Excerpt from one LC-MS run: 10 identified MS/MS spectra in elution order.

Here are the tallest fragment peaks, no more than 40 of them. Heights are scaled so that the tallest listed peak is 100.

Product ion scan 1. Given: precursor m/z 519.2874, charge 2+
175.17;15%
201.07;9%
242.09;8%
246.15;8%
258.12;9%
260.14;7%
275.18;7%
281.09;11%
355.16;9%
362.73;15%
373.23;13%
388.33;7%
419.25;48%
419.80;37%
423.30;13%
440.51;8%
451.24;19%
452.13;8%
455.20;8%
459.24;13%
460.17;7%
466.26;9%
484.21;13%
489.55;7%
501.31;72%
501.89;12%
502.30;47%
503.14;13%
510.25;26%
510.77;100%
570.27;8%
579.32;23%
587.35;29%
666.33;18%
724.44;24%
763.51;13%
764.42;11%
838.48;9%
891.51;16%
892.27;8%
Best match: AELHQALQK 0.99
PTMs: none; Theoretical neutral mass: 1036.5665 Da; Explained intensity: 49%; Bond coverage: 7 of 8; Order taken from the database: A1-E2
Peaks accounted for: 201.07 = b2; 258.12 = y2-NH3; 275.18 = y2; 362.73 = y6++; 388.33 = y3; 419.25 = y7++; 423.30 = a4; 451.24 = b4; 452.13 = b4 iso1; 459.24 = y4; 510.77 = precursor-H2O++; 570.27 = y5-NH3; 579.32 = b5; 587.35 = y5; 724.44 = y6; 763.51 = b7; 891.51 = b8

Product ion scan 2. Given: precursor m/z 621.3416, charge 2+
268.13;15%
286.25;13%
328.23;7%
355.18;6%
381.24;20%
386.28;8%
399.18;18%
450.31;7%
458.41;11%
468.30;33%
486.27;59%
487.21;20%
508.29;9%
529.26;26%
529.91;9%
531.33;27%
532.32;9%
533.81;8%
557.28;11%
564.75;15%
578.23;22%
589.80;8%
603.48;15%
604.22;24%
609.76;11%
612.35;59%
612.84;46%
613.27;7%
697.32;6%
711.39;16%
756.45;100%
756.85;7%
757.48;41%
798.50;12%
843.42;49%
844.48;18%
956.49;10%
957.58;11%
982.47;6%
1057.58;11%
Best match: AITLSPQPASTR 0.90
PTMs: none; Theoretical neutral mass: 1240.6776 Da; Explained intensity: 63%; Bond coverage: 5 of 11; Order taken from the database: A1-I2, P6-Q7, P8-R12
Peaks accounted for: 268.13 = b3-H2O; 286.25 = b3; 381.24 = b4-H2O; 399.18 = b4; 458.41 = a5; 468.30 = b5-H2O; 486.27 = b5; 487.21 = b5 iso1; 529.26 = y10++; 531.33 = y5; 532.32 = y5 iso1; 612.35 = precursor-H2O++; 711.39 = b7; 756.45 = y7; 843.42 = y8; 844.48 = y8 iso1; 956.49 = y9; 1057.58 = y10

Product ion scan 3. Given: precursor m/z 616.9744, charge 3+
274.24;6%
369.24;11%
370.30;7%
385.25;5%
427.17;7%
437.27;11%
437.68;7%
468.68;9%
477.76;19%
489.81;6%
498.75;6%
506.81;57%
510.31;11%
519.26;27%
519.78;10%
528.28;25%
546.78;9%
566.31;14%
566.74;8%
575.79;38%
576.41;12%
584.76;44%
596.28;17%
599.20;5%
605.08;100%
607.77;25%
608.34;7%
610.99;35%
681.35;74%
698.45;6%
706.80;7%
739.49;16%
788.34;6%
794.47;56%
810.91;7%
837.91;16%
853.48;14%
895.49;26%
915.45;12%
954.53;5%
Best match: NNRPVSANTTLDEYVR 0.99
PTMs: none; Theoretical neutral mass: 1847.9126 Da; Explained intensity: 62%; Bond coverage: 11 of 15; Order taken from the database: P4-A7
Peaks accounted for: 274.24 = y2; 385.25 = b3; 427.17 = b8++; 437.27 = y3; 468.68 = b9-H2O++; 477.76 = b9++; 489.81 = y8-H2O++; 498.75 = y8++; 519.26 = b10-H2O++; 528.28 = b10++; 546.78 = y9-H2O++; 566.31 = y4; 575.79 = b11-H2O++; 584.76 = b11++; 610.99 = precursor-H2O+++; 681.35 = y5; 706.80 = b13++; 739.49 = b7; 788.34 = b14++; 794.47 = y6; 810.91 = y14++; 837.91 = b15++; 853.48 = b8; 895.49 = y7; 954.53 = b9

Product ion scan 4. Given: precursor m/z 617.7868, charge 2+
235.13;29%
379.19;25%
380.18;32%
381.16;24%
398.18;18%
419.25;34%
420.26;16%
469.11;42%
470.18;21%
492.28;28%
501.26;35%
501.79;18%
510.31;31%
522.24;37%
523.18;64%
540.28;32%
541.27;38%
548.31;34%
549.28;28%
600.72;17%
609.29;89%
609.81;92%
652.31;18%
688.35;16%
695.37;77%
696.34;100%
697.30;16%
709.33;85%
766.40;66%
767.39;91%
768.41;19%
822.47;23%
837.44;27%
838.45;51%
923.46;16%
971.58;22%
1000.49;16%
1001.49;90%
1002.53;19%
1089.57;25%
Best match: FSYAAFESGQK 0.99
PTMs: none; Theoretical neutral mass: 1233.5666 Da; Explained intensity: 28%; Bond coverage: 6 of 10; Order taken from the database: F1-S2, S8-K11
Peaks accounted for: 235.13 = b2; 380.18 = b3-H2O; 398.18 = b3; 419.25 = y4; 469.11 = b4; 522.24 = b5-H2O; 540.28 = b5; 548.31 = y5; 695.37 = y6; 766.40 = y7; 837.44 = y8; 1000.49 = y9

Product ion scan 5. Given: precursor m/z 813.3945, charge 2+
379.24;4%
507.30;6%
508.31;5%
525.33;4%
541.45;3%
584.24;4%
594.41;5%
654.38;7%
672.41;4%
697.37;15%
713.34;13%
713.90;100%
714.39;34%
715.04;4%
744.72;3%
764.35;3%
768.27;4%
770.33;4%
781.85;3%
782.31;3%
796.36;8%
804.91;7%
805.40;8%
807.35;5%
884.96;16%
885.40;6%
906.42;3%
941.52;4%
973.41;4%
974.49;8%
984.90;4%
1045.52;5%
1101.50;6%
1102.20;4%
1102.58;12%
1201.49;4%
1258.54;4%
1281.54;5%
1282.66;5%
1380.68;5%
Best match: SIPAGVGAYSESQGFR 0.90
PTMs: none; Theoretical neutral mass: 1624.7845 Da; Explained intensity: 14%; Bond coverage: 5 of 15; Order taken from the database: S1-I2, P3-V6, G7-A8, Y9-E11, S12-Q13, G14-R16
Peaks accounted for: 379.24 = y3; 525.33 = b6; 594.41 = y5; 713.34 = y14++; 885.40 = b10-H2O; 973.41 = y8; 1102.58 = b12-NH3

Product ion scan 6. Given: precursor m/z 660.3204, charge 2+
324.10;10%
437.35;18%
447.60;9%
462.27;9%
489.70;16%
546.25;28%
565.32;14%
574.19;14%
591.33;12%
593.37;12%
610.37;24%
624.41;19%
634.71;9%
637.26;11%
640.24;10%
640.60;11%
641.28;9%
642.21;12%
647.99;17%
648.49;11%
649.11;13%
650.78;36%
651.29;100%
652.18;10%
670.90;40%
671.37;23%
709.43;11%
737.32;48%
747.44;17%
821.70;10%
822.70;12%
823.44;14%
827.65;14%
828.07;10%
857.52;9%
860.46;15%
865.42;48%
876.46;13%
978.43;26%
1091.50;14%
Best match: EVLLQC(+57.02)DWTR 0.99
PTMs: carbamidomethylation on C6; Theoretical neutral mass: 1318.6340 Da; Explained intensity: 44%; Bond coverage: 5 of 9; Order taken from the database: E1-V2, C6-D7, W8-R10
Peaks accounted for: 324.10 = b3-H2O; 437.35 = b4-H2O; 462.27 = y3; 489.70 = y7++; 546.25 = y8++; 565.32 = b5-H2O; 651.29 = precursor-H2O++; 737.32 = y5; 865.42 = y6; 978.43 = y7; 1091.50 = y8

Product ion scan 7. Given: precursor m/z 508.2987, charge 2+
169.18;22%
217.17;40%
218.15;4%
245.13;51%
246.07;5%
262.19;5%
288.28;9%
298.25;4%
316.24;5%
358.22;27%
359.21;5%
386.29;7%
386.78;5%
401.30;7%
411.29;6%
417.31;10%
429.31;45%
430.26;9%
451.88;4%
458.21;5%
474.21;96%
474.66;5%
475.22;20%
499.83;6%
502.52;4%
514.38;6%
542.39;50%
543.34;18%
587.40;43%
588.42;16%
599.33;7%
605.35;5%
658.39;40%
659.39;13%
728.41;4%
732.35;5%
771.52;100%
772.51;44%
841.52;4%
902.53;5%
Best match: IMLAIGELR 0.99
PTMs: none; Theoretical neutral mass: 1014.5896 Da; Explained intensity: 87%; Bond coverage: 8 of 8; Order taken from the database: none
Peaks accounted for: 217.17 = a2; 245.13 = b2; 288.28 = y2; 358.22 = b3; 359.21 = b3 iso1; 386.29 = y7++; 401.30 = a4; 411.29 = b4-H2O; 417.31 = y3; 429.31 = b4; 430.26 = b4 iso1; 451.88 = y8++; 474.21 = y4; 514.38 = a5; 542.39 = b5; 543.34 = b5 iso1; 587.40 = y5; 588.42 = y5 iso1; 599.33 = b6; 658.39 = y6; 659.39 = y6 iso1; 728.41 = b7; 771.52 = y7; 772.51 = y7 iso1; 841.52 = b8; 902.53 = y8

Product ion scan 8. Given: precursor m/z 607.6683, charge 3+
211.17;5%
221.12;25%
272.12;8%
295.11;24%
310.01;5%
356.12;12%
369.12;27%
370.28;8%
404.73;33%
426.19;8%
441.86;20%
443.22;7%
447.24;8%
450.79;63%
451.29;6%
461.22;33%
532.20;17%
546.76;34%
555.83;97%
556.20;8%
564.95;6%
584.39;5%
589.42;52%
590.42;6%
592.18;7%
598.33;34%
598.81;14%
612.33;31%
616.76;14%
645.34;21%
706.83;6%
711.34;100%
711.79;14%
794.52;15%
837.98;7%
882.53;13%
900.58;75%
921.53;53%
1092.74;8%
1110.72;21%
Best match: RDPGWVPLPTLGGQLSK 0.99
PTMs: none; Theoretical neutral mass: 1819.9945 Da; Explained intensity: 81%; Bond coverage: 11 of 16; Order taken from the database: R1-D2, P9-L11, G13-L15
Peaks accounted for: 272.12 = b2; 295.11 = y6++; 356.12 = b6++; 369.12 = b3; 370.28 = b3 iso1; 404.73 = b7++; 426.19 = b4; 441.86 = y9-H2O++; 450.79 = y9++; 461.22 = b8++; 532.20 = y5; 555.83 = y11++; 584.39 = a5; 589.42 = y6; 590.42 = y6 iso1; 612.33 = b5; 616.76 = b11++; 645.34 = b12++; 711.34 = b6; 794.52 = b15++; 837.98 = b16++; 882.53 = y9-H2O; 900.58 = y9; 921.53 = b8; 1092.74 = y11-H2O; 1110.72 = y11

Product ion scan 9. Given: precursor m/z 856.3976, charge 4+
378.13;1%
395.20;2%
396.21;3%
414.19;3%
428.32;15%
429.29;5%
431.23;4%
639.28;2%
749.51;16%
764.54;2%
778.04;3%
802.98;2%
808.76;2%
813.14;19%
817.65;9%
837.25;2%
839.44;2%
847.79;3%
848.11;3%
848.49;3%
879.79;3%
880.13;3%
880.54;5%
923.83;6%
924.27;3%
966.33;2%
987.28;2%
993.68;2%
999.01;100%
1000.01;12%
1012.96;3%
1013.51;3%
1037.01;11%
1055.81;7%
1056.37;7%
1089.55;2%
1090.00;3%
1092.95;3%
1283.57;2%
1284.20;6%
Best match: ASTGNPQMAC(+57.02)DEHPGLMMLTTDHALVTDPALK 0.90
PTMs: carbamidomethylation on C10; Theoretical neutral mass: 3421.5775 Da; Explained intensity: 48%; Bond coverage: 3 of 31; Order taken from the database: A1-N5, P6-A24, L25-D28, P29-K32
Peaks accounted for: 414.19 = b5-NH3; 428.32 = y4; 429.29 = y4 iso1; 431.23 = b5; 639.28 = b7-NH3; 839.44 = y8-NH3; 999.01 = b28+++; 1284.20 = b24++

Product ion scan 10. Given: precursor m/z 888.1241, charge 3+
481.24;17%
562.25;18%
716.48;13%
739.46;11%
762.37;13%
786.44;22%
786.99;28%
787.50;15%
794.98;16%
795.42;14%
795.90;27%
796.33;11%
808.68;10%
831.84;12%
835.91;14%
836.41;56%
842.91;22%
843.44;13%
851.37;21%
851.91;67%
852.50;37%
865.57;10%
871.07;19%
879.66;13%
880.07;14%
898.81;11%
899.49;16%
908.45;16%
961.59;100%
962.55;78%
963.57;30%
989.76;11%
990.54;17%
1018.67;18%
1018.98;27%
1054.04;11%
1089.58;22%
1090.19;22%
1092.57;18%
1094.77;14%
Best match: GIESVAAGYSRPEAEALPLDIQFTK 0.90
PTMs: none; Theoretical neutral mass: 2661.3650 Da; Explained intensity: 32%; Bond coverage: 5 of 24; Order taken from the database: G1-A6, A7-G8, S10-A16, P18-K25
Peaks accounted for: 794.98 = b16++; 851.91 = b17++; 908.45 = y16++; 961.59 = y8; 962.55 = y8 iso1; 989.76 = y17++; 1054.04 = y19++

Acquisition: The sample derives from Prymnesium parvum. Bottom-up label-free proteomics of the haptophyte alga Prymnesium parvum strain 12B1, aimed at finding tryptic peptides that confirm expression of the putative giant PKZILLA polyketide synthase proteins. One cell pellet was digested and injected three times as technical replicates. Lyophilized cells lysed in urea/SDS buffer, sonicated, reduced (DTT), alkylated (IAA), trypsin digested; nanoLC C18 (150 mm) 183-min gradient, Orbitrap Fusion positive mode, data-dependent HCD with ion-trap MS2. Recorded for this sample: strain: 12B1; material: lyophilized cell pellet; extract: tryptic peptides (urea/SDS lysate). Digestion protease: trypsin. The mass spectrometer used was Orbitrap Fusion, with CID as the fragmentation method. The fragment scans are low resolution (about ±0.5 m/z).